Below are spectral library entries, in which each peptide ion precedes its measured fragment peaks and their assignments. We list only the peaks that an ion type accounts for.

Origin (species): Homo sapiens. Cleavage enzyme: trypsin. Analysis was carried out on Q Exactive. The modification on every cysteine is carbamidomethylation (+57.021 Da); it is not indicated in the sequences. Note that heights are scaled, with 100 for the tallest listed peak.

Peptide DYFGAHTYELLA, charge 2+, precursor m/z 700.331
102.06,14 "immonium E"
110.07,25 "immonium H"
120.08,79 "immonium F"
136.08,60 "immonium Y"
203.14,37 "y2"
251.10,36 "a2"
279.10,10 "b2"
663.29,7 "a6"
691.28,17 "b6"
792.33,18 "b7"
955.39,14 "b8"
1084.44,100 "b9"
1179.52,11 "b10-H2O"
1197.52,45 "b10"
Certainty: near certain

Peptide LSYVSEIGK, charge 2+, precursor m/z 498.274
102.06,7 "immonium E"
136.08,100 "immonium Y"
171.11,6 "internal IG"
173.13,42 "a2"
201.12,28 "b2"
204.13,30 "y2"
263.14,10 "internal YV"
316.15,7 "internal VSE"
317.22,29 "y3"
330.17,6 "internal SEI"
346.18,11 "b3-H2O"
350.17,8 "internal SYV"
428.25,4 "y4-H2O"
446.26,7 "y4"
533.29,51 "y5"
632.36,34 "y6"
795.42,36 "y7"
864.45,4 "y8-H2O"
882.46,39 "y8"
Certainty: near certain